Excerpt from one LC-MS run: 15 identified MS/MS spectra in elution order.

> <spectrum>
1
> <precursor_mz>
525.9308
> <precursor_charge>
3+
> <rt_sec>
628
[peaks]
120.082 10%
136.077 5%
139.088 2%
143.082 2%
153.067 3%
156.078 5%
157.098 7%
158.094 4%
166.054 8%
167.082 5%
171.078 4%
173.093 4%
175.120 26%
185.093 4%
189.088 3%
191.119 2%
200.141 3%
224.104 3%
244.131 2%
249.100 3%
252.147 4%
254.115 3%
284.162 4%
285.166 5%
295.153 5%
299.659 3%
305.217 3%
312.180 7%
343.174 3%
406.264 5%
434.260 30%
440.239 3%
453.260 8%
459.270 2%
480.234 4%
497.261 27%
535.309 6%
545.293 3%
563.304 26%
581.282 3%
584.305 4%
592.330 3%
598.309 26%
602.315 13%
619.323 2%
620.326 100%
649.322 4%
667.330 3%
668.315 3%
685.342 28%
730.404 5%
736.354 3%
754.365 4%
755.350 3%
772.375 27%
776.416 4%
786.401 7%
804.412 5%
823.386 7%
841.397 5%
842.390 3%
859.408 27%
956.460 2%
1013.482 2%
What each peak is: 175.12 is y1+ +R; 312.18 is y2+ +H; 440.24 is y3+ +Q; 497.26 is y4+ +G; 598.31 is y5+ +T; 299.66 is y5++; 685.34 is y6+ +S; 343.17 is y6++; 772.38 is y7+ +S; 859.41 is y8+ +S; 956.46 is y9+ +P; 1013.48 is y10+ +G; 434.26 is b1+ +[TMTpro]-E; 563.30 is b2+ +E; 620.33 is b3+ +G; 804.41 is b5+ +PS; 158.09 is y1-NH3+; 295.15 is y2-NH3+; 480.23 is y4-NH3+; 581.28 is y5-NH3+; 667.33 is y6-H2O+; 668.32 is y6-NH3+; 754.37 is y7-H2O+; 755.35 is y7-NH3+; 841.40 is y8-H2O+; 545.29 is b2-H2O+; 602.32 is b3-H2O+; 786.40 is b5-H2O+; 406.26 is a1+; 535.31 is a2+; 592.33 is a3+; 776.42 is a5+; 157.10 is internal PS-CO; 167.08 is internal PS-H2O; 171.08 is internal ST-H2O; 185.09 is internal PS; 189.09 is internal ST; 305.22 is tag ion
Call: [TMTpro]-EEGPSSSTGQHR
How sure: confident
Formula: C57[13C]7H103N19[15N]2O25
Bond coverage: 11 of 11

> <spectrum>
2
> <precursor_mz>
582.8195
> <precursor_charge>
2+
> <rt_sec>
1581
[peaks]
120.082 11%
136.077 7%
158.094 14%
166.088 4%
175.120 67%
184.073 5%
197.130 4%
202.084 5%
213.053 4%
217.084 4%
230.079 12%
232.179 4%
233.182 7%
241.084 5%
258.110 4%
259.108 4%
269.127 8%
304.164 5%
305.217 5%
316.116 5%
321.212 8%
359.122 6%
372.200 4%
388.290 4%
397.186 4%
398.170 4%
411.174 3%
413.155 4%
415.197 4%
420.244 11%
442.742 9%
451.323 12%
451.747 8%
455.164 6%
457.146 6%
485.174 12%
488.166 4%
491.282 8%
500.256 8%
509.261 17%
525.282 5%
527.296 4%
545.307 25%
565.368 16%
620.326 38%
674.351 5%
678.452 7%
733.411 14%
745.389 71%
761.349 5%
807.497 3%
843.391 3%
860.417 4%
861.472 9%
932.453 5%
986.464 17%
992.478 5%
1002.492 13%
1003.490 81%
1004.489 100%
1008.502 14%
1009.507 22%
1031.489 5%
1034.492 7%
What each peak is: 175.12 is y1+ +R; 304.16 is y2+ +E; 545.31 is y4+ +LQ; 674.35 is y5+ +E; 745.39 is y6+ +A; 420.24 is b1+ +[TMTpro]-D; 491.28 is b2+ +A; 620.33 is b3+ +E; 733.41 is b4+ +L; 861.47 is b5+ +Q; 158.09 is y1-NH3+; 415.20 is y3-NH3+; 527.30 is y4-H2O+; 305.22 is tag ion
Call: [TMTpro]-DAELQER
How sure: confident
Formula: C42[13C]7H82N12[15N]2O18
Bond coverage: 6 of 6

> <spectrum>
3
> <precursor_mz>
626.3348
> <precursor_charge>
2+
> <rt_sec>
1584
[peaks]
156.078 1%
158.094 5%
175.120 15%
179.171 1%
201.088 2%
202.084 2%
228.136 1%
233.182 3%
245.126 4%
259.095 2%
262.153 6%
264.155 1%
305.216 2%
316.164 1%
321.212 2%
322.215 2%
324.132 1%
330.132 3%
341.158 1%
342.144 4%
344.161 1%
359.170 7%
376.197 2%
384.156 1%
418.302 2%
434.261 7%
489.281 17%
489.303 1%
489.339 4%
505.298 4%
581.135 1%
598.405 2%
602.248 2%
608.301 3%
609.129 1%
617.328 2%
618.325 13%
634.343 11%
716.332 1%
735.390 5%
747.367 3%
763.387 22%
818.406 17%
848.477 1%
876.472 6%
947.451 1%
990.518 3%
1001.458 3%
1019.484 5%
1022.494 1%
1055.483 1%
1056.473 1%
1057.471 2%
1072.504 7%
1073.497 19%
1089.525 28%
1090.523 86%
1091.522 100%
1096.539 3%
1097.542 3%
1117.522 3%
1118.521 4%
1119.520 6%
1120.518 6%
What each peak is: 175.12 is y1+ +R; 262.15 is y2+ +S; 376.20 is y3+ +N; 489.28 is y4+ +L; 618.33 is y5+ +E; 747.37 is y6+ +E; 818.41 is y7+ +A; 434.26 is b1+ +[TMTpro]-E; 505.30 is b2+ +A; 634.34 is b3+ +E; 763.39 is b4+ +E; 876.47 is b5+ +L; 990.52 is b6+ +N; 158.09 is y1-NH3+; 245.13 is y2-NH3+; 359.17 is y3-NH3+; 735.39 is a4+; 848.48 is a5+; 617.33 is prec-H2O++; 330.13 is internal AEE; 305.22 is tag ion
Call: [TMTpro]-EAEELNSR
How sure: confident
Formula: C45[13C]7H87N13[15N]2O20
Bond coverage: 7 of 7

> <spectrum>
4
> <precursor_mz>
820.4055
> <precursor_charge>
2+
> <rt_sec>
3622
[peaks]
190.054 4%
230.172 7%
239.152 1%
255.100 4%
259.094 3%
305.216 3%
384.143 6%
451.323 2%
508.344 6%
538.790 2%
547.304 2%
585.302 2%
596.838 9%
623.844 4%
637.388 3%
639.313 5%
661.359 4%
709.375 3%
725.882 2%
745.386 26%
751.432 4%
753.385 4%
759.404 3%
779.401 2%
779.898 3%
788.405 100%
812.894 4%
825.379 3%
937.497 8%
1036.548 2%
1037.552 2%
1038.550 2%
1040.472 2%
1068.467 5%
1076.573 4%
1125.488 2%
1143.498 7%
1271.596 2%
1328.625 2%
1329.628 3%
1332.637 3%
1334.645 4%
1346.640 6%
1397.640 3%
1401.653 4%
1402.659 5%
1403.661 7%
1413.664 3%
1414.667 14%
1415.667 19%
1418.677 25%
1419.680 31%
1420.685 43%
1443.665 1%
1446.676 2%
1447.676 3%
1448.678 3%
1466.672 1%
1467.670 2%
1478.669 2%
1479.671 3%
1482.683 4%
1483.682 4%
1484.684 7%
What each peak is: 451.32 is y1+ +K[TMTpro]; 508.34 is y2+ +G; 637.39 is y3+ +E; 751.43 is y4+ +N; 937.50 is y6+ +GE; 547.30 is y7++ +R; 596.84 is y8++ +V; 661.36 is y9++ +E; 725.88 is y10++ +E; 190.05 is b1+ +[Acetyl]-M[Oxidation]; 1076.57 is y7-NH3+; 538.79 is y7-NH3++; 255.10 is b2-CH4SO+; 384.14 is b3-CH4SO+; 639.31 is b5-CH4SO+; 825.38 is b7-CH4SO+; 1068.47 is b9-CH4SO+; 1125.49 is b10-CH4SO+; 788.41 is prec-CH4SO++; 305.22 is tag ion
Call: [Acetyl]-M[Oxidation]EEVRGENEGK[TMTpro]
How sure: fairly confident
Formula: C60[13C]7H111N17[15N]2O26S
Bond coverage: 9 of 10

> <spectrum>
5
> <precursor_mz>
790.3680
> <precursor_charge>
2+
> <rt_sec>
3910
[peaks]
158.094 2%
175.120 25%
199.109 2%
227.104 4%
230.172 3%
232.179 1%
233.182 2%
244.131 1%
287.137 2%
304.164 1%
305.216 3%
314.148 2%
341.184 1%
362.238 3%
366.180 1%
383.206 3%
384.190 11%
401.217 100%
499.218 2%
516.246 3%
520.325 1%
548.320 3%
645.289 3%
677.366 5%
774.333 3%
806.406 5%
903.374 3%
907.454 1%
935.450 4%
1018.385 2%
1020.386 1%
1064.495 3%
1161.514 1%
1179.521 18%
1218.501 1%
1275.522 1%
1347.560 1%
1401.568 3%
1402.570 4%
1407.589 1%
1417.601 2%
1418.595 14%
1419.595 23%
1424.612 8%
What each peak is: 175.12 is y1+ +R; 304.16 is y2+ +E; 401.22 is y3+ +P; 516.25 is y4+ +D; 645.29 is y5+ +E; 774.33 is y6+ +E; 903.37 is y7+ +E; 1218.50 is y9+ +WE; 362.24 is b1+ +[TMTpro]-G; 548.32 is b2+ +W; 677.37 is b3+ +E; 806.41 is b4+ +E; 935.45 is b5+ +E; 1064.50 is b6+ +E; 1179.52 is b7+ +D; 158.09 is y1-NH3+; 287.14 is y2-NH3+; 383.21 is y3-H2O+; 384.19 is y3-NH3+; 499.22 is y4-NH3+; 1161.51 is b7-H2O+; 520.33 is a2+; 907.45 is a5+; 199.11 is internal PE-CO; 227.10 is internal PE; 305.22 is tag ion
Call: [TMTpro]-GWEEEEDPER
How sure: confident
Formula: C61[13C]7H99N15[15N]2O26
Bond coverage: 9 of 9

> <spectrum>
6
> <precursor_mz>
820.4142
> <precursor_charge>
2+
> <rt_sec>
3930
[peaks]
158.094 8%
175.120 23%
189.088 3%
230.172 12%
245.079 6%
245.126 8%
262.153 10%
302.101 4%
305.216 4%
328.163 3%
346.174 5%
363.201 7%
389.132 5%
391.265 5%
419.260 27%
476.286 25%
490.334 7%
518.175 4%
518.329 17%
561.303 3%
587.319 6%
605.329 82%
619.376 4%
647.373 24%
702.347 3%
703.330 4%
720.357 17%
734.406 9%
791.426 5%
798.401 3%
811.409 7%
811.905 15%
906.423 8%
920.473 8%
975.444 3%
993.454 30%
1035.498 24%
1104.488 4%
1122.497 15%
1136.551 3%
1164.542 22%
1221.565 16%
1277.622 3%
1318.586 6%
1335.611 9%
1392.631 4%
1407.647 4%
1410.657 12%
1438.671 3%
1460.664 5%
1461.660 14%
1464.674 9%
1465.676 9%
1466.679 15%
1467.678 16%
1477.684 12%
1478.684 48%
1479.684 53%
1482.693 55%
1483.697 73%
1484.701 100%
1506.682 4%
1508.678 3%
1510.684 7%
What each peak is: 175.12 is y1+ +R; 262.15 is y2+ +S; 363.20 is y3+ +T; 476.29 is y4+ +L; 605.33 is y5+ +E; 720.36 is y6+ +D; 906.42 is y8+ +GE; 993.45 is y9+ +S; 1122.50 is y10+ +E; 1221.57 is y11+ +V; 419.26 is b1+ +[TMTpro]-N; 518.33 is b2+ +V; 647.37 is b3+ +E; 734.41 is b4+ +S; 791.43 is b5+ +G; 920.47 is b6+ +E; 1035.50 is b7+ +D; 1164.54 is b8+ +E; 1277.62 is b9+ +L; 158.09 is y1-NH3+; 245.13 is y2-NH3+; 346.17 is y3-NH3+; 587.32 is y5-H2O+; 702.35 is y6-H2O+; 703.33 is y6-NH3+; 975.44 is y9-H2O+; 1104.49 is y10-H2O+; 391.27 is a1+; 490.33 is a2+; 619.38 is a3+; 1136.55 is a8+; 811.41 is prec-H2O++; 811.91 is prec-NH3++; 189.09 is internal TS; 245.08 is internal ED; 302.10 is internal GED; 389.13 is internal SGED; 305.22 is tag ion
Call: [TMTpro]-NVESGEDELTSR
How sure: confident
Formula: C60[13C]7H111N17[15N]2O28
Bond coverage: 11 of 11

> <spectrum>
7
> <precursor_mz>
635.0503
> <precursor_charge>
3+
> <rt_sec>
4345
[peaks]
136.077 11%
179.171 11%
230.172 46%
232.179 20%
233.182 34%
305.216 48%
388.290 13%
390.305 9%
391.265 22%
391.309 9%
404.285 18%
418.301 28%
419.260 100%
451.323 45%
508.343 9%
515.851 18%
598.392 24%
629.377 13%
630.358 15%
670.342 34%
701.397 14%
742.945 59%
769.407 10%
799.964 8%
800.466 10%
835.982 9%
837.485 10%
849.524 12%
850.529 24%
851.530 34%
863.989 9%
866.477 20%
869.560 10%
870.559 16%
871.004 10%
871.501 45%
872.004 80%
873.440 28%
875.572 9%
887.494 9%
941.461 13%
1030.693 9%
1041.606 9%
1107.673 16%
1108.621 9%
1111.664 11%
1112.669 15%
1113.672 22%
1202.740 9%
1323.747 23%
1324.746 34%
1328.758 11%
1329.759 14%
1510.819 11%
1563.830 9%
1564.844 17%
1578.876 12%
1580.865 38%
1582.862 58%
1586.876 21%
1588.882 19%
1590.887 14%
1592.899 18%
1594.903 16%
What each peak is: 451.32 is y1+ +K[TMTpro]; 598.39 is y2+ +F; 1030.69 is y3+ +K[TMTpro]; 515.85 is y3++; 1202.74 is y5+ +GD; 742.95 is y8++ +PNA; 419.26 is b1+ +[TMTpro]-N; 630.36 is b3+ +PN; 701.40 is b4+ +A; 873.44 is b6+ +GD; 391.27 is a1+; 629.38 is prec-NH3+++; 887.49 is internal PNAGDK[TMTpro]; 305.22 is tag ion
Call: [TMTpro]-NPNAGDK[TMTpro]FK[TMTpro]
How sure: confident
Formula: C67[13C]21H142N16[15N]6O23
Bond coverage: 6 of 8

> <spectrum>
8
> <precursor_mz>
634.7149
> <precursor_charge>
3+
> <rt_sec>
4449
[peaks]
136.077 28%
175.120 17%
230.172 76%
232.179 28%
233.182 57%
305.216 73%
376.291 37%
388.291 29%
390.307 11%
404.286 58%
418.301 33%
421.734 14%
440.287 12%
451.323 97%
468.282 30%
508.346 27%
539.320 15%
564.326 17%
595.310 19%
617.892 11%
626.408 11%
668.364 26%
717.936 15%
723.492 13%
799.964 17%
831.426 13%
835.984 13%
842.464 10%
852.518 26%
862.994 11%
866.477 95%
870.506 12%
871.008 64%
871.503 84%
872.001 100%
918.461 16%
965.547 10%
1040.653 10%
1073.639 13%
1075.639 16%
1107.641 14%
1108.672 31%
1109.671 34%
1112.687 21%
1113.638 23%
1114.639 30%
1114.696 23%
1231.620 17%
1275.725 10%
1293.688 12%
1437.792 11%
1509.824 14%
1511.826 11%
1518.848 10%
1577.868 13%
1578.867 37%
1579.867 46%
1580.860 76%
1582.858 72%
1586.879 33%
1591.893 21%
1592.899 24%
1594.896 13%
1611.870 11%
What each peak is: 451.32 is y1+ +K[TMTpro]; 617.89 is y5++; 717.94 is y7++ +AE; 468.28 is b1+ +[TMTpro]-Y; 539.32 is b2+ +A; 668.36 is b3+ +E; 831.43 is b4+ +Y; 918.46 is b5+ +S; 440.29 is a1+; 136.08 is immonium Y; 305.22 is tag ion
Call: [TMTpro]-YAEYSTK[TMTpro]K[TMTpro]
How sure: fairly confident
Formula: C69[13C]21H143N13[15N]6O24
Bond coverage: 6 of 7

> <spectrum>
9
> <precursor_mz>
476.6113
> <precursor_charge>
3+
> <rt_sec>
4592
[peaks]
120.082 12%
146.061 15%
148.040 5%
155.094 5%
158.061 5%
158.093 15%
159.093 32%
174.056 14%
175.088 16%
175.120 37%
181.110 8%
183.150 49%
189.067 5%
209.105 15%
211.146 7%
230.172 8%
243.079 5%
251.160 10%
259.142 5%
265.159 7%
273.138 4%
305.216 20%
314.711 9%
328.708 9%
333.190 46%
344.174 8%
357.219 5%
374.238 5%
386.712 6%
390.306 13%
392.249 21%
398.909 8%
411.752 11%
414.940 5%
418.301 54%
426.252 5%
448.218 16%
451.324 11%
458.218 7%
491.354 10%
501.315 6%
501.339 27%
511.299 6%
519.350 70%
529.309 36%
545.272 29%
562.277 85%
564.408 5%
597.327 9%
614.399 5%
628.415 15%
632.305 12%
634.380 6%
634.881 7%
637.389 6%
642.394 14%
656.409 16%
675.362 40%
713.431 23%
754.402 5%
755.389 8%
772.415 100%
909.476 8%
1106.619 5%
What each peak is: 175.12 is y1+ +R; 562.28 is y4+ +SNW; 675.36 is y5+ +I; 772.42 is y6+ +P; 386.71 is y6++; 909.48 is y7+ +H; 418.30 is b1+ +[TMTpro]-L; 519.35 is b2+ +T; 656.41 is b3+ +H; 328.71 is b3++; 158.09 is y1-NH3+; 344.17 is y2-NH3+; 458.22 is y3-NH3+; 754.40 is y6-H2O+; 755.39 is y6-NH3+; 501.34 is b2-H2O+; 390.31 is a1+; 491.35 is a2+; 628.42 is a3+; 183.15 is internal PI-CO; 211.15 is internal PI; 159.09 is immonium W; 305.22 is tag ion
Call: [TMTpro]-LTHPISNWR
How sure: confident
Formula: C59[13C]7H103N17[15N]2O16
Bond coverage: 6 of 8

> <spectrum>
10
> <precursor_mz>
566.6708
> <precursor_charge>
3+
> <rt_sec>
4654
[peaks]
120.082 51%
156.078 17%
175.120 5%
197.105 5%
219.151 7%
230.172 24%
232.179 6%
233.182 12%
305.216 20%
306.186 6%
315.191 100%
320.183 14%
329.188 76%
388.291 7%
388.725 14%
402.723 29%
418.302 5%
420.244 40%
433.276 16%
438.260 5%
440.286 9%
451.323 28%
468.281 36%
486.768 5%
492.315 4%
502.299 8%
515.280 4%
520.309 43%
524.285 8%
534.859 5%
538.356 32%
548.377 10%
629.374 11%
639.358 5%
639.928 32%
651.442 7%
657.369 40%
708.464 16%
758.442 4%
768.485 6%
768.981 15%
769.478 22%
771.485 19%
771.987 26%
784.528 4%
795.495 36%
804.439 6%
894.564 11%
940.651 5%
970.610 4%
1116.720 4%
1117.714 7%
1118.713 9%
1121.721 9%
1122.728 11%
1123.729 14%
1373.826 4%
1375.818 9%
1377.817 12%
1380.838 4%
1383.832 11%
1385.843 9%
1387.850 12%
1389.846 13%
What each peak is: 451.32 is y1+ +K[TMTpro]; 538.36 is y2+ +S; 651.44 is y3+ +L; 708.46 is y4+ +G; 795.50 is y5+ +S; 894.56 is y6+ +V; 433.28 is b1+ +[TMTpro]-Q; 520.31 is b2+ +S; 657.37 is b3+ +H; 329.19 is b3++; 804.44 is b4+ +F; 402.72 is b4++; 524.29 is b7++ +VSG; 502.30 is b2-H2O+; 639.36 is b3-H2O+; 320.18 is b3-H2O++; 486.77 is b6-H2O++; 515.28 is b7-H2O++; 492.32 is a2+; 629.37 is a3+; 120.08 is immonium F; 305.22 is tag ion
Call: [TMTpro]-QSHFVSGLSK[TMTpro]
How sure: confident
Formula: C64[13C]14H126N16[15N]4O21
Bond coverage: 9 of 9

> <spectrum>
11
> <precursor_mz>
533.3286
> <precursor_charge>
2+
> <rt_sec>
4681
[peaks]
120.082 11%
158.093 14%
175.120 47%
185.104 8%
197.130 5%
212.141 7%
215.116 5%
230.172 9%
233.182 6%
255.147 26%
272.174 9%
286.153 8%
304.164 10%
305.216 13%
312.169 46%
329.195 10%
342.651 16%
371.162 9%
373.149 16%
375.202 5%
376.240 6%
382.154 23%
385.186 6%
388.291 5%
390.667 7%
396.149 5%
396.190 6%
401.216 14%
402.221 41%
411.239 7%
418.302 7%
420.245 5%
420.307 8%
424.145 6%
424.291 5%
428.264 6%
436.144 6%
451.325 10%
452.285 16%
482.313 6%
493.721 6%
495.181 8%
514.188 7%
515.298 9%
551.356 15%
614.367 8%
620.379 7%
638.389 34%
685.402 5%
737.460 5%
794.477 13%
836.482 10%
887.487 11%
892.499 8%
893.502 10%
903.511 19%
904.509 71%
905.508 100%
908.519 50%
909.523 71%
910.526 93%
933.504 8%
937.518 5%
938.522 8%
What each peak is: 175.12 is y1+ +R; 272.17 is y2+ +P; 329.20 is y3+ +G; 428.26 is y4+ +V; 515.30 is y5+ +S; 614.37 is y6+ +V; 452.29 is b1+ +[TMTpro]-F; 551.36 is b2+ +V; 638.39 is b3+ +S; 737.46 is b4+ +V; 794.48 is b5+ +G; 158.09 is y1-NH3+; 255.15 is y2-NH3+; 312.17 is y3-NH3+; 411.24 is y4-NH3+; 620.38 is b3-H2O+; 424.29 is a1+; 120.08 is immonium F; 305.22 is tag ion
Call: [TMTpro]-FVSVGPR
How sure: confident
Formula: C43[13C]7H81N11[15N]2O12
Bond coverage: 6 of 6

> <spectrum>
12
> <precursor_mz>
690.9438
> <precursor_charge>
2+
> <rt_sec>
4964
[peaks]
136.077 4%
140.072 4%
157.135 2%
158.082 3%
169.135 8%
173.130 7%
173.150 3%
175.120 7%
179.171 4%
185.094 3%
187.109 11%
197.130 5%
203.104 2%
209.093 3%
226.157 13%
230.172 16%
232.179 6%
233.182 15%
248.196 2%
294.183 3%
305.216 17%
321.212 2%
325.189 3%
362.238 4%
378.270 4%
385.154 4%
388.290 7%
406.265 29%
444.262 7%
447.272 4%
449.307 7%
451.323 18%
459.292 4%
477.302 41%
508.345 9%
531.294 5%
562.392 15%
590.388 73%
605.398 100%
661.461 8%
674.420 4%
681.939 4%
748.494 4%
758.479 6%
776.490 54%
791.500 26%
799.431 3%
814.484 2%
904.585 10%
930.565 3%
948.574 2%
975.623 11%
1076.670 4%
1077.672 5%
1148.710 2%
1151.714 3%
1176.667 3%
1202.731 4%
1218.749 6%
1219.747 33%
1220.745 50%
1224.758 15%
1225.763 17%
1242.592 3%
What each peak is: 451.32 is y1+ +K[TMTpro]; 508.35 is y2+ +G; 605.40 is y3+ +P; 791.50 is y5+ +VS; 904.59 is y6+ +L; 975.62 is y7+ +A; 406.27 is b1+ +[TMTpro]-T; 477.30 is b2+ +A; 590.39 is b3+ +L; 776.49 is b5+ +VS; 930.57 is b7+ +PG; 674.42 is y4-H2O+; 459.29 is b2-H2O+; 758.48 is b5-H2O+; 378.27 is a1+; 449.31 is a2+; 562.39 is a3+; 748.49 is a5+; 681.94 is prec-H2O++; 185.09 is internal SP; 187.11 is internal VS; 305.22 is tag ion
Call: [TMTpro]-TALVSPGK[TMTpro]
How sure: confident
Formula: C50[13C]14H111N11[15N]4O17
Bond coverage: 6 of 7

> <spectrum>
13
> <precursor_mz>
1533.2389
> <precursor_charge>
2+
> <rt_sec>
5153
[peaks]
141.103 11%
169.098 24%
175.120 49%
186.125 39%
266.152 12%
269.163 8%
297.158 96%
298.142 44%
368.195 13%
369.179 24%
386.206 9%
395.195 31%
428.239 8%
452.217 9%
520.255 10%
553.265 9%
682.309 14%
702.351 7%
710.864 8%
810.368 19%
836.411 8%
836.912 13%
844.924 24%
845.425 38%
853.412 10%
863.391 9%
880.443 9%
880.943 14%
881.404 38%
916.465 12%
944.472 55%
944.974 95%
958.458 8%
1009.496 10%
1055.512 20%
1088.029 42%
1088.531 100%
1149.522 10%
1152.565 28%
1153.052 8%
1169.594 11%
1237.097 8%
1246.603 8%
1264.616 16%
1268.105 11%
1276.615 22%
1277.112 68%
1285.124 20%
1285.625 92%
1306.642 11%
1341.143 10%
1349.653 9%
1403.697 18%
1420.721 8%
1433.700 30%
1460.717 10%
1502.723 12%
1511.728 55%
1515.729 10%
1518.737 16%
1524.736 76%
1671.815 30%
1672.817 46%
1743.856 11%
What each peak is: 175.12 is y1+ +R; 1169.59 is y10+; 1420.72 is y13+ +PPG; 844.92 is y17++; 880.44 is y18++ +A; 944.47 is y20++ +GA; 1088.03 is y23++ +GTE; 1285.12 is y27++; 298.14 is b3+ +[Acetyl]-SAP; 369.18 is b4+ +A; 428.24 is y3-NH3+; 958.46 is y8-NH3+; 1055.51 is y9-NH3+; 1306.64 is y12-NH3+; 1403.70 is y13-NH3+; 1460.72 is y14-NH3+; 1671.82 is y17-NH3+; 836.41 is y17-NH3++; 1276.62 is y27-NH3++; 1524.74 is prec-NH3++; 266.15 is internal PPA; 297.16 is internal PAQ; 368.20 is internal APAQ; 395.20 is internal PPAE; 452.22 is internal PPAEG; 553.27 is internal PPAEGT; 836.91 is y17-NH3++ iso1; 845.43 is y17++ iso1; 880.94 is y18++ iso1; 944.97 is y20++ iso1; 1088.53 is y23++ iso1; 1672.82 is y17-NH3+ iso1
Call: [Acetyl]-SAPAQPPAEGTEGAAPGGGPPGPPPNMTSNRR
How sure: fairly confident
Formula: C128H201N41O45S
Bond coverage: 10 of 31

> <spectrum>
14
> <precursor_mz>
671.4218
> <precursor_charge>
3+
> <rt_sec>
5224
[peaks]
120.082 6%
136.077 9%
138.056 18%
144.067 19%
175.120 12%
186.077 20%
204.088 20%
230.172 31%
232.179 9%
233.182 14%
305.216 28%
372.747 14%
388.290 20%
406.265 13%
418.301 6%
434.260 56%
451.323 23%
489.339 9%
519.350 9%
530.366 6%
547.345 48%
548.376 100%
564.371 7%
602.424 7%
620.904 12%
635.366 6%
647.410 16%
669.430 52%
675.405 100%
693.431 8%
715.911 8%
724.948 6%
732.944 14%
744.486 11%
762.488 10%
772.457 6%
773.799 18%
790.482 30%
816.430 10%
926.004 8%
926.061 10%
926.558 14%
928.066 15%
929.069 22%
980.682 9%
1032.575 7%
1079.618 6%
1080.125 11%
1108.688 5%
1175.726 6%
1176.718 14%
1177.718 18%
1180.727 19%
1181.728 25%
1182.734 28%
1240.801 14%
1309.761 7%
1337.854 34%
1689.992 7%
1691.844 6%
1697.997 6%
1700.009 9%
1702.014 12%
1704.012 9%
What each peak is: 451.32 is y1+ +K[TMTpro]; 548.38 is y2+ +P; 980.68 is y3+ +K[TMTpro]; 1240.80 is y5+ +PY; 620.90 is y5++; 1337.85 is y6+ +P; 669.43 is y6++; 434.26 is b1+ +[TMTpro]-E; 547.35 is b2+ +I; 675.41 is b3+ +Q; 772.46 is b4+ +P; 1032.58 is b6+ +PY; 732.94 is b7++ +K[TMTpro]; 530.37 is y2-H2O+; 724.95 is y7-NH3++; 406.27 is a1+; 519.35 is a2+; 647.41 is a3+; 693.43 is internal PYK[TMTpro]; 790.48 is internal PPYK[TMTpro]; 136.08 is immonium Y; 305.22 is tag ion
Call: [TMTpro]-EIQPPYK[TMTpro]PK[TMTpro]
How sure: confident
Formula: C76[13C]21H157N15[15N]6O23
Bond coverage: 7 of 8

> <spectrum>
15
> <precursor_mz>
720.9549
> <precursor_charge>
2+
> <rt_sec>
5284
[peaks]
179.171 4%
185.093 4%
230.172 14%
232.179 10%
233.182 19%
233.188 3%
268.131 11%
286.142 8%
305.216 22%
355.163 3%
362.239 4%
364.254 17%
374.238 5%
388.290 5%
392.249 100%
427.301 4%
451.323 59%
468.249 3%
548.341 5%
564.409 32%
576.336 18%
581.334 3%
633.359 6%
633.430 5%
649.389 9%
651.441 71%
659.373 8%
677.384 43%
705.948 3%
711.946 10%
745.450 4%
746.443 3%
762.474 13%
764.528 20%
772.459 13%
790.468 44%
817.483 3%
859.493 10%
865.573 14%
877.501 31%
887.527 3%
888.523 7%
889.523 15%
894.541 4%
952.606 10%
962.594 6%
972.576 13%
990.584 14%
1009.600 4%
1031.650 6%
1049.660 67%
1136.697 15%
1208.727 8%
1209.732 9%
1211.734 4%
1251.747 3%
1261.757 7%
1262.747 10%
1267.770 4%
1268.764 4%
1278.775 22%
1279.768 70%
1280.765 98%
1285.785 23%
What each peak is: 451.32 is y1+ +K[TMTpro]; 564.41 is y2+ +L; 651.44 is y3+ +S; 764.53 is y4+ +I; 865.57 is y5+ +T; 952.61 is y6+ +S; 1049.66 is y7+ +P; 392.25 is b1+ +[TMTpro]-S; 576.34 is b3+ +PS; 677.38 is b4+ +T; 790.47 is b5+ +I; 877.50 is b6+ +S; 990.58 is b7+ +L; 633.43 is y3-H2O+; 1031.65 is y7-H2O+; 659.37 is b4-H2O+; 772.46 is b5-H2O+; 859.49 is b6-H2O+; 972.58 is b7-H2O+; 364.25 is a1+; 548.34 is a3+; 649.39 is a4+; 762.47 is a5+; 962.59 is a7+; 711.95 is prec-H2O++; 185.09 is internal PS; 268.13 is internal PST-H2O; 286.14 is internal PST; 305.22 is tag ion
Call: [TMTpro]-SPSTISLK[TMTpro]
How sure: confident
Formula: C52[13C]14H115N11[15N]4O19
Bond coverage: 7 of 7

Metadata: Species of origin: Mus musculus. Recorded for this sample: run type: fraction series; material: hippocampus; fraction: 7. Digestion enzyme: trypsin. The mass spectrometer used was Orbitrap Exploris 480, with HCD as the fragmentation method.